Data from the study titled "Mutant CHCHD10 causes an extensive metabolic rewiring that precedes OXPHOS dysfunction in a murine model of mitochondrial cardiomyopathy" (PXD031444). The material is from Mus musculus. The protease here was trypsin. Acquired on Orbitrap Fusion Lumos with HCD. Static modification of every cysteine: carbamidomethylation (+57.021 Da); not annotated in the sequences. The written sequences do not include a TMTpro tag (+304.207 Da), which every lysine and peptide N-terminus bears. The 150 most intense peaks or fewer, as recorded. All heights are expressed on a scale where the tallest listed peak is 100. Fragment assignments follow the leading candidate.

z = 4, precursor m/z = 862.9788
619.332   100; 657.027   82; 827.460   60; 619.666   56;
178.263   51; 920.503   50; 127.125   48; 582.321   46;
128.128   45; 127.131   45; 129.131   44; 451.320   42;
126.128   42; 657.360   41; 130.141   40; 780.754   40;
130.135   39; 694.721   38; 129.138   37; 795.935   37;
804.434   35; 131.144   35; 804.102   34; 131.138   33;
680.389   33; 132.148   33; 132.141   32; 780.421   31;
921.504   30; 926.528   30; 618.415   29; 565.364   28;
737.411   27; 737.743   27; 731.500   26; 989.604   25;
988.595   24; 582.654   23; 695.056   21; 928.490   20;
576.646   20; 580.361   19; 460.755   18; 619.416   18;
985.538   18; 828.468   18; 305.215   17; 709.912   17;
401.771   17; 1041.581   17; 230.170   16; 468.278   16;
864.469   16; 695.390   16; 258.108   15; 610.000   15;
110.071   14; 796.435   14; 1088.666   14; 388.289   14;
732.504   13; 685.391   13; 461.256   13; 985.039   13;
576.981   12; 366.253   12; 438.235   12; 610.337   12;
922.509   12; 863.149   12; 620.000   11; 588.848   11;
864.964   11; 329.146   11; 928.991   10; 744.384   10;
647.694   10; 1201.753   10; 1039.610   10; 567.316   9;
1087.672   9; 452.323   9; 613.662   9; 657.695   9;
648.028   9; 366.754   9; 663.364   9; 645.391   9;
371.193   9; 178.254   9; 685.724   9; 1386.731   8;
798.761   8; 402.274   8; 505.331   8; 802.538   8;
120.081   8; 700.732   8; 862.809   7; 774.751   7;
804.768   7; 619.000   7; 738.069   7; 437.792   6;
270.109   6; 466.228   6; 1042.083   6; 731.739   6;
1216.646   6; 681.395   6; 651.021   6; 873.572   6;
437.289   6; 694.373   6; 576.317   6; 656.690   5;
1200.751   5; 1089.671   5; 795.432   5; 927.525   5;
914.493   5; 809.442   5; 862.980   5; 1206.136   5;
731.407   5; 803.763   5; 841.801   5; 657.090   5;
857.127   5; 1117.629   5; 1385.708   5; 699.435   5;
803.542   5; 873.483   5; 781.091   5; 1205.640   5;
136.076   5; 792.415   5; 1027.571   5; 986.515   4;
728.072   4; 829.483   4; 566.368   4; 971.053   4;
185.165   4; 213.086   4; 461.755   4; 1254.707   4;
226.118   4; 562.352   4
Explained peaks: 451.32 is y1; 565.36 is y2; 680.39 is y3; 827.46 is y4; 926.53 is y5; 1039.61 is y6; 744.38 is b4; 588.85 is b5²⁺; 645.39 is b6²⁺; 709.91 is b7²⁺; 795.94 is b9²⁺; 576.65 is b10³⁺; 928.49 is b11²⁺; 619.33 is b11³⁺; 985.04 is b12²⁺; 657.03 is b12³⁺; 1041.58 is b13²⁺; 694.72 is b13³⁺; 737.41 is b14³⁺; 780.42 is b15³⁺; 1205.64 is b16²⁺; 804.10 is b16³⁺; 841.80 is b17³⁺; 663.36 is y3-NH3; 809.44 is y4-H2O; 862.98 is p⁴⁺; 258.11 is int QE; 329.15 is int QEA; 371.19 is int IQE; 110.07 is imm H; 120.08 is imm F; 305.22 is cleaved tag; 126.13 is reporter; 127.13 is reporter; 127.13 is reporter; 128.13 is reporter; 129.13 is reporter; 129.14 is reporter; 130.14 is reporter; 130.14 is reporter; 131.14 is reporter; 131.14 is reporter; 132.14 is reporter; 132.15 is reporter; 452.32 is y1 iso1; 566.37 is y2 iso1; 576.98 is b10³⁺ iso1; 619.67 is b11³⁺ iso1; 620.00 is b11³⁺ iso2; 657.36 is b12³⁺ iso1; 657.70 is b12³⁺ iso2; 681.40 is y3 iso1; 695.06 is b13³⁺ iso1; 695.39 is b13³⁺ iso2; 737.74 is b14³⁺ iso1; 780.75 is b15³⁺ iso1; 781.09 is b15³⁺ iso2; 796.44 is b9²⁺ iso1; 804.43 is b16³⁺ iso1; 804.77 is b16³⁺ iso2; 828.47 is y4 iso1; 927.53 is y5 iso1; 928.99 is b11²⁺ iso1; 985.54 is b12²⁺ iso1; 1042.08 is b13²⁺ iso1; 1206.14 is b16²⁺ iso1
Match: N[Ammonia-loss]NIDKLEGDHQLIQEALVFDNK (confidence 0.35); alternatively NN[Ammonia-loss]IDKLEGDHQLIQEALVFDNK (confidence 0.35); alternatively another sequence or form (confidence 0.30)
Observed mass: 3447.886 Da